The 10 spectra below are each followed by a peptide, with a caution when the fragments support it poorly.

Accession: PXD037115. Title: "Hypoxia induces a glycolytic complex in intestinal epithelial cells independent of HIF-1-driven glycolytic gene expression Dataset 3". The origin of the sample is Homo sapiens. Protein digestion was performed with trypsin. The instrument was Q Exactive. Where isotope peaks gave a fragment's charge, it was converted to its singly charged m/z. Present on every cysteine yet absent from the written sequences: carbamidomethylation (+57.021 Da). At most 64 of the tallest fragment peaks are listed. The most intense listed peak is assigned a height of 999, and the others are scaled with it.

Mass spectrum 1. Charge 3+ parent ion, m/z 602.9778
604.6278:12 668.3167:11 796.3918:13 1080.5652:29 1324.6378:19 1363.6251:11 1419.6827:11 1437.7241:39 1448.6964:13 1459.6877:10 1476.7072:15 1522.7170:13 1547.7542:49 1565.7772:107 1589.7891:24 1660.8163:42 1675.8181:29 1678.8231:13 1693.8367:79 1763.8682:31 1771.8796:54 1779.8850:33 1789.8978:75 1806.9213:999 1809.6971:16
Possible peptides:
1) LQQLEDKLNNELLAK and a calcium ion in place of two protons (+37.947 Da), position not fixed by the fragments (confidence 0.90)
Protein match: Alpha-1-antiproteinase (SERPINA1, P34955)
Fragment annotation: y11 at 1324.6378 | y12 at 1437.7241 | y13 at 1565.7772 | y14 at 1693.8367 | b11 at 1363.6251 | b12 at 1476.7072 | b13 at 1589.7891 | b14 at 1660.8163 | y13-H2O at 1547.7542 | y14-H2O at 1675.8181 | b12-NH3 at 1459.6877 | a12 at 1448.6964 | parent at 1806.9213

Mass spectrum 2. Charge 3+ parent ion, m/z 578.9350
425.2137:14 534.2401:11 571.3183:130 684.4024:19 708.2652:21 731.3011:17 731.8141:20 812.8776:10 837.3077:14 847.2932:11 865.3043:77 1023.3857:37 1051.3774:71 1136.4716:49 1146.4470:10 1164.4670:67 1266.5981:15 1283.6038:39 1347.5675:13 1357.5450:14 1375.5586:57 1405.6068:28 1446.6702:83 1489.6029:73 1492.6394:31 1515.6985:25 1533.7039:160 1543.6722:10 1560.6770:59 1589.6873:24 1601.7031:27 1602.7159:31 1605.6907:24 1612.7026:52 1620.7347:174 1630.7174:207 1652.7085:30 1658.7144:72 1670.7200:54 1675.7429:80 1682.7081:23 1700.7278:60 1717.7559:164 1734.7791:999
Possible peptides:
1) NSSYFVEWIPNNVK + a potassium ion in place of a proton (+37.956 Da) (site open) (confidence 0.90)
Fragment annotation: y5 at 571.3183 | y6 at 684.4024 | y10 at 1283.6038 | y11 at 1446.6702 | y12 at 1533.7039 | y13 at 1620.7347 | b7 at 865.3043 | b8 at 1051.3774 | b9 at 1164.4670 | b11 at 1375.5586 | b12 at 1489.6029 | y12-H2O at 1515.6985 | y13-H2O at 1602.7159 | b7-H2O at 847.2932 | b9-H2O at 1146.4470 | b11-H2O at 1357.5450 | a7 at 837.3077 | a8 at 1023.3857 | a9 at 1136.4716 | a11 at 1347.5675 | parent at 1734.7791 | int(PNNV) at 425.2137

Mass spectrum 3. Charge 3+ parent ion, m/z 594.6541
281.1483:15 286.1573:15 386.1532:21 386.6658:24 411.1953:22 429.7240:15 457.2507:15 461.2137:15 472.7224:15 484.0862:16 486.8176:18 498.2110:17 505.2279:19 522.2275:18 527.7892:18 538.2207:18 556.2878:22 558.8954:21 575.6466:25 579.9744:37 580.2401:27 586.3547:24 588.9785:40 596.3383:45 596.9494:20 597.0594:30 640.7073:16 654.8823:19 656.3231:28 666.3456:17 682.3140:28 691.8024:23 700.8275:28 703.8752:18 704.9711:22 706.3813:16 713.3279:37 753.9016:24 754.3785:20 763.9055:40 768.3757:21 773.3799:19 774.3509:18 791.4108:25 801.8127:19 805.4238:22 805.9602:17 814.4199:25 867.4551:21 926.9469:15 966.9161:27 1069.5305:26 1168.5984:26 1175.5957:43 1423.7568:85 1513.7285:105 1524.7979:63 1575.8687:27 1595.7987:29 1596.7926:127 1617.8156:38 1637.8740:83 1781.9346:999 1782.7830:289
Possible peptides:
1) GSLTFEPLTLVPIQTK with a potassium ion in place of a proton (+37.956 Da) (unlocalised) (confidence 0.25)
2) something else (confidence 0.75)
Fragment annotation: y5 at 586.3547 | y12 at 1423.7568 | y13 at 1524.7979 | y14 at 1637.8740 | y15+++ at 575.6466 | y12-NH3++ at 703.8752 | y13-H2O++ at 753.9016 | b15-H2O at 1617.8156 | parent-NH3+++ at 588.9785 | parent at 1781.9346

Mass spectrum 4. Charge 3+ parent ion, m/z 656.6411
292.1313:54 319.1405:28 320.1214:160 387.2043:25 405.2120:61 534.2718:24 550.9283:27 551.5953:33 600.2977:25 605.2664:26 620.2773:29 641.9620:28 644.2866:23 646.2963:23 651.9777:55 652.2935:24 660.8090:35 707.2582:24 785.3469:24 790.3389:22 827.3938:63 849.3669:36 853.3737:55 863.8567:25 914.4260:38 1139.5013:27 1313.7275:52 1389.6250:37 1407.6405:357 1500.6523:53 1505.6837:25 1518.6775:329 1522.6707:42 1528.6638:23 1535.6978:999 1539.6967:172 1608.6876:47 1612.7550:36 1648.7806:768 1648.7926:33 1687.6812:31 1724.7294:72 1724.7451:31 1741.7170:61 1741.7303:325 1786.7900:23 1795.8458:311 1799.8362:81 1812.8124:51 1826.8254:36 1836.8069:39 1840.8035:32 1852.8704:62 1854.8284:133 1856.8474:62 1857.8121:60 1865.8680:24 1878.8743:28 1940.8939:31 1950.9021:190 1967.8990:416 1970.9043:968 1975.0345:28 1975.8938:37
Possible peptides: unknown

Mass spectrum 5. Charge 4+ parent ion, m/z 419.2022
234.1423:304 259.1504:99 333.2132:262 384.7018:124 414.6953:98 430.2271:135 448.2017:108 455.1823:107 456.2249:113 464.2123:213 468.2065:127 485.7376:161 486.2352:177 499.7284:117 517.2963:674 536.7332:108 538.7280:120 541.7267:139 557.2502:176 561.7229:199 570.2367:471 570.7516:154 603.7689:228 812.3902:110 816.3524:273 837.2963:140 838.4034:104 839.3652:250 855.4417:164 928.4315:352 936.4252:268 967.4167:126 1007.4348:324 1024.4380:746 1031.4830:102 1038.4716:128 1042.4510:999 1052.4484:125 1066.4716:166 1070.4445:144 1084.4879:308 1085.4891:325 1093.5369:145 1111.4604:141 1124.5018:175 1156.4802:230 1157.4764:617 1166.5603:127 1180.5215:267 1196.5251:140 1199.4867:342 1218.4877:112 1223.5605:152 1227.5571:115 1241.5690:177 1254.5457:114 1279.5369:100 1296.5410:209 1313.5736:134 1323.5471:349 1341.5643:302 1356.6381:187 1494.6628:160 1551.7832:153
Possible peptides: not identified

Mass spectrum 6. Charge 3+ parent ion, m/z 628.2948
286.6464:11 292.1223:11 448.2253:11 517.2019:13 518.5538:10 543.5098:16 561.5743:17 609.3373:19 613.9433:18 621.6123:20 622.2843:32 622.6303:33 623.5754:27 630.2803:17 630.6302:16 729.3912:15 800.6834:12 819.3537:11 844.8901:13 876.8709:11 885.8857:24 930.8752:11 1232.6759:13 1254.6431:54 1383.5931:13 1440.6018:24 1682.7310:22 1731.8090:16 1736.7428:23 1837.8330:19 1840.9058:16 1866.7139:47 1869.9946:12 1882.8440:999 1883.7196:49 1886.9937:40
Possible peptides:
1) LSLEGDHSTPPSAYGSVK with a potassium ion in place of a proton (+37.956 Da); the site is not settled (confidence 0.40)
2) something else (confidence 0.60)
Fragment annotation: y13 at 1383.5931 | y14 at 1440.6018 | y16 at 1682.7310 | b12++ at 630.2803 | b16++ at 819.3537 | b17 at 1736.7428 | y17-NH3++ at 876.8709 | parent-H2O+++ at 622.2843 | parent at 1882.8440

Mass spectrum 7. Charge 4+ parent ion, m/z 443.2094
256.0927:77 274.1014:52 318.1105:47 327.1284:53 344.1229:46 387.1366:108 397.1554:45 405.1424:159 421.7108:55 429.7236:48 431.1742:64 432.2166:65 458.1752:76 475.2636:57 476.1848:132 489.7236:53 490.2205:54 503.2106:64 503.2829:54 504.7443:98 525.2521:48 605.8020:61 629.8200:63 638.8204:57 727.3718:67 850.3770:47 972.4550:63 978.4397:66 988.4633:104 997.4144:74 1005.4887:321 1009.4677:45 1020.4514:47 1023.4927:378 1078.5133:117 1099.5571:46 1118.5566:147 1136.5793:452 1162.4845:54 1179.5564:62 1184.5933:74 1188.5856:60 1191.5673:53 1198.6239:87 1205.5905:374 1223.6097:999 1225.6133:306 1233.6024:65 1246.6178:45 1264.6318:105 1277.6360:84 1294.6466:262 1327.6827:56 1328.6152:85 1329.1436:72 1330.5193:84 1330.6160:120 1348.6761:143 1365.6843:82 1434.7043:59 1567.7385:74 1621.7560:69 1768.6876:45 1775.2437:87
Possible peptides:
1) MADSAASLEQQLEQVK with a sodium ion in place of a proton (+21.982 Da) (unlocalised) (confidence 0.90)
Protein match: Golgin subfamily A member 3 (GOLGA3, Q08378)
Fragment annotation: y4 at 503.2829 | y8 at 1023.4927 | y9 at 1136.5793 | y10 at 1223.6097 | y11 at 1294.6466 | y12 at 1365.6843 | y14 at 1567.7385 | b3 at 318.1105 | b4 at 405.1424 | b5 at 476.1848 | y8-H2O at 1005.4887 | y9-H2O at 1118.5566 | y10-H2O at 1205.5905 | y11-NH3 at 1277.6360 | y11-H2O++ at 638.8204 | y12-NH3 at 1348.6761 | y13-H2O at 1434.7043 | y15-NH3 at 1621.7560 | b4-H2O at 387.1366 | int(ADS) at 274.1014

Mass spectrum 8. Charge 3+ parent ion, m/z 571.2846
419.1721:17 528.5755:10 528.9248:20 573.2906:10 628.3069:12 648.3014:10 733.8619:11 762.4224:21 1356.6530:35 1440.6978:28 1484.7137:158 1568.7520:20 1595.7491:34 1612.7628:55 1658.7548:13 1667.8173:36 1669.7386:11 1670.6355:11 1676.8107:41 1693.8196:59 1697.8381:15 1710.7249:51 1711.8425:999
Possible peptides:
1) VQQTVQDLFGRAPSK with a calcium ion in place of two protons (+37.947 Da); the site is not settled (confidence 0.40)
2) something else (confidence 0.60)
Fragment annotation: y7 at 762.4224 | y11++ at 628.3069 | y12 at 1356.6530 | y13 at 1484.7137 | y14 at 1612.7628 | y14-NH3 at 1595.7491 | parent at 1711.8425

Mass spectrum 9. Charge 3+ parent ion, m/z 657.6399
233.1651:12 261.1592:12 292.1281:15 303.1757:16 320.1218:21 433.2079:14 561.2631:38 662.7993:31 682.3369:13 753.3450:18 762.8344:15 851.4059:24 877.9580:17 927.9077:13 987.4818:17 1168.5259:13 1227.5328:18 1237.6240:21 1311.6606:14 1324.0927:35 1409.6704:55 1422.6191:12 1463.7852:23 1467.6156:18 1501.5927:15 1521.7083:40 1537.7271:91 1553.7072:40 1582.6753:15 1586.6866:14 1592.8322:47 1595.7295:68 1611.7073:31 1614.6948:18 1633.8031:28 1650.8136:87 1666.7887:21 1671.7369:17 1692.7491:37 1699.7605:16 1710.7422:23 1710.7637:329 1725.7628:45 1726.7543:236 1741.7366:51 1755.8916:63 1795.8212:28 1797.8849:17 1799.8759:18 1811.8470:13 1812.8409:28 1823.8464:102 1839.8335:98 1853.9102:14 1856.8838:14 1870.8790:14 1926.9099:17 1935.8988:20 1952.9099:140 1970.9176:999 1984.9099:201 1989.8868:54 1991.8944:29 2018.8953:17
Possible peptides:
1) FLDGNELTLADCNLLPK with a calcium ion in place of two protons (+37.947 Da); the site is not settled (confidence 0.35)
2) something else (confidence 0.65)
Fragment annotation: y14 at 1595.7295 | y15 at 1710.7637 | y16 at 1823.8464 | b2 at 261.1592 | b4 at 433.2079 | b13 at 1501.5927 | y15-H2O at 1692.7491 | b15-NH3 at 1710.7422 | a2 at 233.1651 | parent at 1970.9176

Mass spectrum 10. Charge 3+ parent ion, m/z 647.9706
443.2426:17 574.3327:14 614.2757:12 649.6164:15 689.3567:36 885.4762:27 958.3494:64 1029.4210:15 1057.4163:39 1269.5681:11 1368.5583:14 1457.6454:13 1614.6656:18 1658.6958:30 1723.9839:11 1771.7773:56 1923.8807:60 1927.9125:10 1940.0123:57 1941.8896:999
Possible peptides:
1) GLLSDSMTDVPVDTGVAAR + a potassium ion in place of a proton (+37.956 Da) (site open) (confidence 0.40)
2) something else (confidence 0.60)
Fragment annotation: y6 at 574.3327 | y7 at 689.3567 | y9 at 885.4762 | y9++ at 443.2426 | y16 at 1658.6958 | y17 at 1771.7773 | b9 at 958.3494 | b10 at 1057.4163 | b13 at 1368.5583 | a10 at 1029.4210 | parent at 1941.8896